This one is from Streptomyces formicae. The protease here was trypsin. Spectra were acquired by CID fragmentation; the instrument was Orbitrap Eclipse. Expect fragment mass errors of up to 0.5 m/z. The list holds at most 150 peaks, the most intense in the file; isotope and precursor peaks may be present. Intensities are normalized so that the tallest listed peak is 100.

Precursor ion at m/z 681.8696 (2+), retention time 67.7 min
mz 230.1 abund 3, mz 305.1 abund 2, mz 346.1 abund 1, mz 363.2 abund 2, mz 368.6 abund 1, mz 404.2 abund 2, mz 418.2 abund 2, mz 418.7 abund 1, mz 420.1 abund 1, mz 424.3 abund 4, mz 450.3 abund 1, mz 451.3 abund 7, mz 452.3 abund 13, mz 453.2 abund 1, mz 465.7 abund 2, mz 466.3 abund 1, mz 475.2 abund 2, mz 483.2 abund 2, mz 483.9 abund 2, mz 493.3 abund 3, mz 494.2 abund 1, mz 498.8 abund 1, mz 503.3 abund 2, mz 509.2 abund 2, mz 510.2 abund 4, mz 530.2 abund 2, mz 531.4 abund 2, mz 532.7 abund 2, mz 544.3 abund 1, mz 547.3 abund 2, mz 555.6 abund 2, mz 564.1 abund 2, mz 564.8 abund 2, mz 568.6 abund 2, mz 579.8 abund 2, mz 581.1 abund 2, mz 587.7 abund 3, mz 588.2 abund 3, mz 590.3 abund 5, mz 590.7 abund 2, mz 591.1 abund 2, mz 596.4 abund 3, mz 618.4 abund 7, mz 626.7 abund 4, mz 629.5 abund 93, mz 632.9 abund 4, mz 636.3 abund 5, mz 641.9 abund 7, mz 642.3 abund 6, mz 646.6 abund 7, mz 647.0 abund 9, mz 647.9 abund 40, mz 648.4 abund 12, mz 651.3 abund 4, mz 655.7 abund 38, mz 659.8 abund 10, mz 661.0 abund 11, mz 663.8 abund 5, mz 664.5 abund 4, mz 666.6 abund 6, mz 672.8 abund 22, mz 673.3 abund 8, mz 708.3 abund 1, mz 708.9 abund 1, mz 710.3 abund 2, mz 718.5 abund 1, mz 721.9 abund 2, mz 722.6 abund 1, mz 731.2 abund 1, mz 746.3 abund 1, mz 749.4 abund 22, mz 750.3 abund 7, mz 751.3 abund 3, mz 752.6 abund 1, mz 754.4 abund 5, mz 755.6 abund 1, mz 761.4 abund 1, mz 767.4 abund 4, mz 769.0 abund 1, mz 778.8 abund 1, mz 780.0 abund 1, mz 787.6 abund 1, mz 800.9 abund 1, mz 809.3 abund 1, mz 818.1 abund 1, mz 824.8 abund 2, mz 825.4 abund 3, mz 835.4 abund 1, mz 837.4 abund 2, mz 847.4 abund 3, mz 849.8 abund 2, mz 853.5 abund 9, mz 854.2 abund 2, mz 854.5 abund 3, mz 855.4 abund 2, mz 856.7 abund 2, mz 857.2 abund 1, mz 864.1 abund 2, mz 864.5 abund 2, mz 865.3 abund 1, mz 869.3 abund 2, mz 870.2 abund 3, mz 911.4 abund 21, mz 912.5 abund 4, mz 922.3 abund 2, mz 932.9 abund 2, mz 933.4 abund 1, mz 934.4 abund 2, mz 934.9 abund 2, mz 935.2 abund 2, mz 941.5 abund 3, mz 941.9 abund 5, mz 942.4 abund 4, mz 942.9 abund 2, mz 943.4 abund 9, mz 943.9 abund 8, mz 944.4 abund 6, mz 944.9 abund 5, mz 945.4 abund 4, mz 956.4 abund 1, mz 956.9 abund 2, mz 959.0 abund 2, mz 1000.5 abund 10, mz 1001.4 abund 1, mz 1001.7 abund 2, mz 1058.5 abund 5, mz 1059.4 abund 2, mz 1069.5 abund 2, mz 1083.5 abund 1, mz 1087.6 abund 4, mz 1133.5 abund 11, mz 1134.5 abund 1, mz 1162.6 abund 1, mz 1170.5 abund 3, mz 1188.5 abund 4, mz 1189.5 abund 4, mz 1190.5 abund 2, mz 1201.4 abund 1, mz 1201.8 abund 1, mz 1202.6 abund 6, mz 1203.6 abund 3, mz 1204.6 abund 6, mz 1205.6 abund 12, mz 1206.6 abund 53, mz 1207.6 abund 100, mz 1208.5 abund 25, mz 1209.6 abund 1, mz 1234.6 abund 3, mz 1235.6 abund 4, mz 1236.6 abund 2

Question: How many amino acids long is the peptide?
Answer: 10 residues in total.

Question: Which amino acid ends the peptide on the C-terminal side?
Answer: Arginine, i.e. R.

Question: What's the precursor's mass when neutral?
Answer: First m/z − 1.00728, then × 2: 1361.725 Da.

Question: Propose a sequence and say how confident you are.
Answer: (+304.21)-FGSGTVFSTR
Certainty: 99%
Alternative assignments: none in contention

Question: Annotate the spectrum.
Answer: 749.4 -> y7-H2O, 672.8 -> p-H2O(2+), 911.4 -> y9, 452.3 -> b1, 1000.5 -> b7, 853.5 -> b6, 754.4 -> b5, 1188.5 -> b9, 1087.6 -> b8, 767.4 -> y7, 912.5 -> y9+i, 424.3 -> a1, 510.2 -> y4, 596.4 -> b3, 1170.5 -> b9-H2O, 493.3 -> y4-NH3, 363.2 -> y3, 509.2 -> b2, 1001.4 -> b7+i, 453.2 -> b1+i, 494.2 -> y4-NH3+i

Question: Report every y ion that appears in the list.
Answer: y3, y4, y7 and y9.

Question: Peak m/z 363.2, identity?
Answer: Peak m/z 363.2 -> y3: the last 3 residues (STR), charge 1+.